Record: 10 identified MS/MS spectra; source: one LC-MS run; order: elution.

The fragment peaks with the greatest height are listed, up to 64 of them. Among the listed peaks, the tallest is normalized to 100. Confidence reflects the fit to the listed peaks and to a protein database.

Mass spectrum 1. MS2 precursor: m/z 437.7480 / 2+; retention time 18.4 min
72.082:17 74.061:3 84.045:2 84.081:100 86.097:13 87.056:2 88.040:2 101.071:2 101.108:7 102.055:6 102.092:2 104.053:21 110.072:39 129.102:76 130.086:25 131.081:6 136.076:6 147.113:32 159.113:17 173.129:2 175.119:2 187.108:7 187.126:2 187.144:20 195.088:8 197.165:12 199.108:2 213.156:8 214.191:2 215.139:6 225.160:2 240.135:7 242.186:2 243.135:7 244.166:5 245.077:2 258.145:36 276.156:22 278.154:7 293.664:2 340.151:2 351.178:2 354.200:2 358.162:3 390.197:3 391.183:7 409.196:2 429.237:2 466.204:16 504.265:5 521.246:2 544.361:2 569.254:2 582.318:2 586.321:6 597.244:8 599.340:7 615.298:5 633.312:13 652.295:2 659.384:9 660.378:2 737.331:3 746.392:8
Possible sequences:
#1 KIEIDEK 99%
Elemental formula: C38H67N9O14
Mass error: +0.8 ppm
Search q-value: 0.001
Neutral mass: 873.481 Da
What each peak is: 84.081 Imm-K-NH3; 129.102 y1-H2O; 258.145 y2-H2O; 147.113 y1; 130.086 y1-NH3; 276.156 y2; 86.097 Imm-L/I; 633.312 y5; 746.392 y6; 391.183 y3; 599.340 b5; 101.108 a1; 102.055 Imm-E; 504.265 y4; 615.298 y5-H2O; 358.162 internal EID; 225.160 b2-NH3; 340.151 internal EID-H2O; 582.318 b5-NH3; 214.191 a2; 429.237 parent-NH3^2; 242.186 b2; 354.200 b3-NH3; 84.045 Imm-E-H2O; 88.040 Imm-D
Apparently also in the isolation window: HGGVDMMK, 2+, precursor 437.70. Ions: 195.088 b2; 278.154 y2; 351.178 b4; 409.196 y3; 466.204 b5; 597.244 b6; 737.331 y7

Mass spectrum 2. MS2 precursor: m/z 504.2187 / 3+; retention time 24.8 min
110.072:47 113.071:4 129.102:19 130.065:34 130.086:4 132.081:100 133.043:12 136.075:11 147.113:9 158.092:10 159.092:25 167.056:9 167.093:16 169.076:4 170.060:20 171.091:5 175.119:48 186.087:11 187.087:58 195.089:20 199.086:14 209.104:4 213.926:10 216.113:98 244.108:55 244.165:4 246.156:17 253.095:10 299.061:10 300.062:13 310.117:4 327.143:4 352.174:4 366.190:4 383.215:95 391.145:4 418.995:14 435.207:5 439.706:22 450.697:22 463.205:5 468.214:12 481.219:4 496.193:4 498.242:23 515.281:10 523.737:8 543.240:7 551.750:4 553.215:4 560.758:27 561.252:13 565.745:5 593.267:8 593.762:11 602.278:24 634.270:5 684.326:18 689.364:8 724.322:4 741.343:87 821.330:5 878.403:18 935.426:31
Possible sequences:
#1 GWM[Oxidation]GQGHGWDHAR 99%
Elemental formula: C65H87N23O18S
Mass error: +1.5 ppm
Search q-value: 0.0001
Neutral mass: 1509.634 Da
What each peak is: 216.113 a2; 383.215 y3; 741.343 y6; 244.108 b2; 175.119 y1; 110.072 Imm-H; 935.426 y8; 560.758 y10^2; 159.092 Imm-W; 602.278 y11-CH4SO^2; 498.242 y4; 439.706 y7^2; 195.089 internal GH; 684.326 y5; 878.403 y7; 246.156 y2; 167.093 internal GH-CO; 468.214 y8^2; 186.087 internal GQ; 158.092 y1-NH3; 253.095 internal DH; 523.737 y9-NH3^2; 634.270 y11^2; 366.190 y3-NH3; 391.145 b3; 551.750 y10-H2O^2; 327.143 b3-CH4SO; 496.193 internal HGWD; 481.219 y4-NH3; 209.104 internal HA; 724.322 y6-NH3

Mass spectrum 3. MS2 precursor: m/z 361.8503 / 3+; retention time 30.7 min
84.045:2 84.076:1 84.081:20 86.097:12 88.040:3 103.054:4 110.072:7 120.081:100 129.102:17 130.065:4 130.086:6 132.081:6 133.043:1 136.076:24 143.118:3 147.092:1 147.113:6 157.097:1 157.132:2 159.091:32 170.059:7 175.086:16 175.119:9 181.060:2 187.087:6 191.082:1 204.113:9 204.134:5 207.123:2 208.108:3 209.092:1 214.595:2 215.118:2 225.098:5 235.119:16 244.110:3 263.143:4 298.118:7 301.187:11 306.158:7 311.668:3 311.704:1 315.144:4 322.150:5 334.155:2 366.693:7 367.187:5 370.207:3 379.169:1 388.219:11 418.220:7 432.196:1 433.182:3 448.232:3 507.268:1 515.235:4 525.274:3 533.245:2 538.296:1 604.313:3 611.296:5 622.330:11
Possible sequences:
#1 FWQPHSPGK 99%
Elemental formula: C52H70N14O12
Mass error: -0.6 ppm
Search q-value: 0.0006
Neutral mass: 1082.529 Da
What each peak is: 120.081 Imm-F; 159.091 Imm-W; 84.081 Imm-K-NH3; 129.102 y1-H2O; 235.119 internal PH; 388.219 y4; 622.330 y6; 301.187 y3; 306.158 a2; 110.072 Imm-H; 366.693 y7-H2O^2; 147.113 y1; 130.086 y1-NH3; 367.187 y7-NH3^2; 322.150 internal PHS; 204.134 y2; 225.098 internal HS; 315.144 internal WQ; 263.143 y5^2; 370.207 y4-H2O; 311.668 y6^2; 525.274 y5; 207.123 internal PH-CO; 84.045 Imm-Q-NH3; 334.155 b2; 432.196 b7-NH3^2; 379.169 internal HSPG; 507.268 y5-H2O

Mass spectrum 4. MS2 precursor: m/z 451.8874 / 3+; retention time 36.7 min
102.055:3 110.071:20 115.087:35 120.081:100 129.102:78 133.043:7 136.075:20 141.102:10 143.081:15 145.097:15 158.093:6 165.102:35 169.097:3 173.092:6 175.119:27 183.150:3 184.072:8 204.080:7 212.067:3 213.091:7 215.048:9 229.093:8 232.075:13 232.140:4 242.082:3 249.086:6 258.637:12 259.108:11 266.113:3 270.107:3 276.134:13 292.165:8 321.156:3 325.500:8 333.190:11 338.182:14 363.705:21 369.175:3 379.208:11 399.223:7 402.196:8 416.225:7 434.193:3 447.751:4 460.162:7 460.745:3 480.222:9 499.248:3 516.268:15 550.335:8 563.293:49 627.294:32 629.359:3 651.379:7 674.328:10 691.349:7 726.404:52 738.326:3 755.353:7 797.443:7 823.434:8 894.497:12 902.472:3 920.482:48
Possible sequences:
#1 AC[Carbamidomethyl]NNPAPLHFGR 99%
Elemental formula: C58H88N20O16S
Mass error: -0.3 ppm
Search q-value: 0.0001
Neutral mass: 1352.640 Da
What each peak is: 120.081 Imm-F; 726.404 y6; 175.119 y1; 363.705 y6^2; 110.071 Imm-H; 516.268 y4; 232.075 b2; 258.637 y4^2; 894.497 y8; 379.208 y3; 797.443 y7; 133.043 Imm-C(cam); 399.223 y7^2; 460.162 b4; 204.080 a2; 158.093 y1-NH3; 232.140 y2; 447.751 y8^2; 629.359 y5
Apparently also in the isolation window: FQFM[Oxidation]GTR, 2+, precursor 451.71. Ions: 276.134 b2; 333.190 y3; 480.222 y4; 627.294 y5; 755.353 y6

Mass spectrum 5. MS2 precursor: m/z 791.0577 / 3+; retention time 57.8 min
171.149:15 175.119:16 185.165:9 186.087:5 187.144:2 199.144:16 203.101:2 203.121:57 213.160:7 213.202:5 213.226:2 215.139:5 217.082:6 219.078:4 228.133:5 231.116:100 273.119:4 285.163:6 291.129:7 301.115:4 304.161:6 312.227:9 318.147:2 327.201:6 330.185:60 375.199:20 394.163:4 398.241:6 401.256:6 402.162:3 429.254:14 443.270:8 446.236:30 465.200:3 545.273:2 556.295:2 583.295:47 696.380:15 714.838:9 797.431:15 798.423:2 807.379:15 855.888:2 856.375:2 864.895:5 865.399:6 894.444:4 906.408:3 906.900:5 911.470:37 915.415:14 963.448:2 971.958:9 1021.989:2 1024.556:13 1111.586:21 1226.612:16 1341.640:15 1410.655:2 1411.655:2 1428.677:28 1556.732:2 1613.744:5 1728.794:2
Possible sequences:
#1 VMVVITDGQSDDSINTLHAAER 99%
Elemental formula: C98H163N29O37S
Mass error: +1.2 ppm
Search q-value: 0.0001
Neutral mass: 2370.151 Da
What each peak is: 231.116 b2; 330.185 b3; 203.121 a2; 583.295 y5; 911.470 y8; 446.236 y4; 1428.677 y13; 1111.586 y10; 375.199 y3; 1226.612 y11; 199.144 internal VV; 175.119 y1; 696.380 y6; 1341.640 y12; 797.431 y7; 171.149 internal VV-CO; 807.379 y15^2; 915.415 y17^2; 429.254 b4; 1024.556 y9; 714.838 y13^2; 971.958 y18^2; 185.165 internal VI-CO; 312.227 internal VVI; 443.270 internal MVVI; 213.160 internal VI; 217.082 internal TD; 401.256 a4; 865.399 y16^2 M+1; 304.161 y2; 864.895 y16^2; 228.133 internal IN; 215.139 internal IT; 1613.744 y15; 906.900 y17-NH3^2; 186.087 internal GQ; 894.444 y8-NH3; 273.119 internal GQS; 301.115 internal DGQ; 402.162 internal TDGQ; 906.408 y17-H2O^2; 187.144 internal IT-CO; 1556.732 y14; 556.295 y10^2; 1728.794 y16; 856.375 y16-NH3^2; 1411.655 y13-NH3; 1410.655 y13-H2O; 855.888 y16-H2O^2

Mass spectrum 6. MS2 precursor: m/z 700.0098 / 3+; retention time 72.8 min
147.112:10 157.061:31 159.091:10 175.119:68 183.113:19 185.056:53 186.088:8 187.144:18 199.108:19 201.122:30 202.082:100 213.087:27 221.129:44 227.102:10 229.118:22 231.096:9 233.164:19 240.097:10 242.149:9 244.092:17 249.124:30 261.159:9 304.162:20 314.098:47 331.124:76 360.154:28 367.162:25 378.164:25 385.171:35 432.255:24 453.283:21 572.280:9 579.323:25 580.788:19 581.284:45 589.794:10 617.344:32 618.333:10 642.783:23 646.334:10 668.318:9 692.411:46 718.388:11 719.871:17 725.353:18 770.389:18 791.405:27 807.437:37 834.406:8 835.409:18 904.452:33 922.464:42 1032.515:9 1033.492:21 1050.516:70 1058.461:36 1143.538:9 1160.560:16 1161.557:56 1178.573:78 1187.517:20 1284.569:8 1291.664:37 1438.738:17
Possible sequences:
#1 SNEVETFIQQDDLFKER 99%
Elemental formula: C91H140N24O33
Mass error: +2.9 ppm
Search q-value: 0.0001
Neutral mass: 2097.008 Da
What each peak is: 202.082 b2; 1178.573 y9; 331.124 b3; 1050.516 y8; 175.119 y1; 1161.557 y9-NH3; 185.056 b2-NH3; 314.098 b3-NH3; 692.411 y5; 581.284 y9-NH3^2; 221.129 internal TF-CO; 922.464 y7; 1291.664 y10; 807.437 y6; 904.452 y7-H2O; 249.124 internal TF; 201.122 internal EV-CO; 360.154 internal ETF-H2O; 213.087 internal ET-H2O; 378.164 internal ETF; 579.323 y4; 432.255 y3; 229.118 internal EV; 1033.492 y8-NH3; 304.162 y2; 233.164 internal FI-CO; 580.788 y9-H2O^2; 770.389 y12^2; 1438.738 y11; 244.092 internal NE; 719.871 y11^2; 1160.560 y9-H2O; 646.334 y10^2; 589.794 y9^2; 1032.515 y8-H2O; 231.096 internal ET; 261.159 internal FI; 242.149 internal IQ

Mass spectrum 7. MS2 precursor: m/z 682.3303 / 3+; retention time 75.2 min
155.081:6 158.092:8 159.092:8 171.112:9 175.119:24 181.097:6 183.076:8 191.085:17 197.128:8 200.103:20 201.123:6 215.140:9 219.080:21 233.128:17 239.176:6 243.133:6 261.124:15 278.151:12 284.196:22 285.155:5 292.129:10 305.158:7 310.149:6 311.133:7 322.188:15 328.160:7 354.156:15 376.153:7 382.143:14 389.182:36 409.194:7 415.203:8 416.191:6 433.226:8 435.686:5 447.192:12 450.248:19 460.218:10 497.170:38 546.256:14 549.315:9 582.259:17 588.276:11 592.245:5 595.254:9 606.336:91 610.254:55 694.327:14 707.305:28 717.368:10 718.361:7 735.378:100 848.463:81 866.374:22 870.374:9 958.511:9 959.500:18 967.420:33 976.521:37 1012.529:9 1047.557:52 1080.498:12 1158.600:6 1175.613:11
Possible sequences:
#1 M[Oxidation]AYDLPYQAQLEGVQFR 99%
Elemental formula: C92H137N23O28S
Mass error: -1.6 ppm
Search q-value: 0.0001
Neutral mass: 2043.969 Da
What each peak is: 735.378 y6; 606.336 y5; 848.463 y7; 610.254 b5; 1047.557 y9; 497.170 b4; 976.521 y8; 389.182 internal PYQ; 707.305 b6; 175.119 y1; 219.080 b2; 200.103 internal QA; 450.248 y3; 959.500 y8-NH3; 582.259 a5; 233.128 internal PY-CO; 191.085 a2; 322.188 y2; 261.124 internal PY; 546.256 b5-CH4SO; 382.143 b3; 588.276 internal PYQAQ; 1175.613 y10; 292.129 internal YQ; 460.218 internal PYQA; 717.368 y6-H2O; 870.374 b7; 549.315 y4; 958.511 y8-H2O; 215.140 internal LE-CO; 158.092 y1-NH3; 305.158 y2-NH3; 328.160 internal QAQ; 155.081 b2-CH4SO; 243.133 internal LE; 1158.600 y10-NH3; 285.155 internal GVQ; 592.245 b5-H2O

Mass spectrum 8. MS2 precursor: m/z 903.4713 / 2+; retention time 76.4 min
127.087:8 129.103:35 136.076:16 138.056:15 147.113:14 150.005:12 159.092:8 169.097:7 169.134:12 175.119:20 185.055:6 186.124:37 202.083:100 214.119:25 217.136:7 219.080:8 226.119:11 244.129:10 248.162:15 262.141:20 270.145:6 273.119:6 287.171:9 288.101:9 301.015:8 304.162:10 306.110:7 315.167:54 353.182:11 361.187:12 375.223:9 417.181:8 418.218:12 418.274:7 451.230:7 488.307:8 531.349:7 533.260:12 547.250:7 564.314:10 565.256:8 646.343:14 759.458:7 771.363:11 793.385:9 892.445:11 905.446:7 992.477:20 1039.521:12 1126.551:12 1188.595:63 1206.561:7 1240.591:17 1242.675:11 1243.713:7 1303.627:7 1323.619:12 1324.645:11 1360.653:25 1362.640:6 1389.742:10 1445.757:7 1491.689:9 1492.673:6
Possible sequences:
#1 NVFSQDENIDIIGITK 90%
Elemental formula: C79H128N20O28
Mass error: +4.1 ppm
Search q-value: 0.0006
Neutral mass: 1804.928 Da
What each peak is: 186.124 a2; 129.103 y1-H2O; 214.119 b2; 248.162 y2; 147.113 y1; 361.187 b3; 759.458 y7; 531.349 y5; 418.274 y4; 1445.757 y13

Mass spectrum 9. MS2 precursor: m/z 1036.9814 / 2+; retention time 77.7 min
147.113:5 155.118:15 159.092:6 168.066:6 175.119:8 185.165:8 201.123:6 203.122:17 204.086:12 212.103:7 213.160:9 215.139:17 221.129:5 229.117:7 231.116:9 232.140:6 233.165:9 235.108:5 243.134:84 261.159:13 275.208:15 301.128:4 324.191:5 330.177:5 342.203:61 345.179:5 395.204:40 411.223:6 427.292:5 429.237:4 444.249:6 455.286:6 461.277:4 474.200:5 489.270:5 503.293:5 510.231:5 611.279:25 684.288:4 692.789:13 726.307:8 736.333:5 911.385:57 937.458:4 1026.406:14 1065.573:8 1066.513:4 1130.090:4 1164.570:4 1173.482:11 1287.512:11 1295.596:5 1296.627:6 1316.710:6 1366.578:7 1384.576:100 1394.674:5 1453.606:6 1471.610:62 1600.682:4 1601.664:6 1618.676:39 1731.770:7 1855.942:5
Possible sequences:
#1 LEVLFSPNFDGQDTDYGR 99%
Elemental formula: C92H133N23O32
Mass error: -0.2 ppm
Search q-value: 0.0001
Neutral mass: 2071.948 Da
What each peak is: 1384.576 y12; 243.134 b2; 1471.610 y13; 342.203 b3; 911.385 y8; 395.204 y3; 1618.676 y14; 611.279 y5; 215.139 a2; 1026.406 y9; 692.789 y12^2; 261.159 internal LF; 1173.482 y10; 1287.512 y11; 213.160 internal VL; 233.165 internal LF-CO; 726.307 y6; 175.119 y1; 185.165 internal VL-CO; 1731.770 y15; 212.103 internal PN; 229.117 internal EV; 1366.578 y12-H2O; 1453.606 y13-H2O; 201.123 internal EV-CO; 1601.664 y14-NH3; 455.286 b4; 232.140 y2; 510.231 y4; 235.108 internal FS; 427.292 a4; 474.200 internal PNFD; 324.191 b3-H2O; 489.270 internal EVLF

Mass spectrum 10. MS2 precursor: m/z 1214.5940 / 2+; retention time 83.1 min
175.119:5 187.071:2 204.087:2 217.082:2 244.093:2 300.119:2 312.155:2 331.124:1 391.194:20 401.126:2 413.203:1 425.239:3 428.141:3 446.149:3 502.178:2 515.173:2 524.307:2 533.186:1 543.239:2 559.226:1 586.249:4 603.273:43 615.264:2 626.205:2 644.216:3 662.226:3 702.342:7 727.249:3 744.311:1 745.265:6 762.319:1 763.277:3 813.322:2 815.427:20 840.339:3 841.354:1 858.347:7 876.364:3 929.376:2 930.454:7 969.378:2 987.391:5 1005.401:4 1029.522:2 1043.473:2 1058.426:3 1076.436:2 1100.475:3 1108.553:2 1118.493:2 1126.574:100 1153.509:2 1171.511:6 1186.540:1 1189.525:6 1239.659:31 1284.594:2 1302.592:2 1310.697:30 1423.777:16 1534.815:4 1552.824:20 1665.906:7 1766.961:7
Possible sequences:
#1 GGESDSETIELALPVDLVPDSER 99%
Elemental formula: C102H166N26O42
Mass error: +3.4 ppm
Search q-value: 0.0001
Neutral mass: 2427.173 Da
What each peak is: 1126.574 y10; 603.273 y5; 1239.659 y11; 1310.697 y12; 1552.824 y14; 391.194 y3; 815.427 y7; 1423.777 y13; 702.342 y6; 930.454 y8; 1766.961 y16; 1665.906 y15; 858.347 b9-H2O; 1189.525 b12; 1171.511 b12-H2O; 745.265 b8-H2O; 175.119 y1; 987.391 b10-H2O; 586.249 y5-NH3; 1005.401 b10; 1534.815 y14-H2O; 763.277 b8; 876.364 b9; 662.226 b7; 1100.475 b11-H2O; 425.239 internal LPVD; 428.141 b5-H2O; 446.149 b5; 644.216 b7-H2O; 244.093 b3; 312.155 internal PVD; 1118.493 b11; 1284.594 b13-H2O; 187.071 internal GE; 300.119 internal PDS; 1029.522 y9; 524.307 internal PVDLV; 515.173 b6-H2O; 217.082 internal ES; 331.124 b4; 533.186 b6

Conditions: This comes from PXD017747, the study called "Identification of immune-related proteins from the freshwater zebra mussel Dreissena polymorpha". The sample comes from Dreissena polymorpha. Protein digestion was performed with trypsin. Tandem mass spectra were obtained on Q Exactive HF.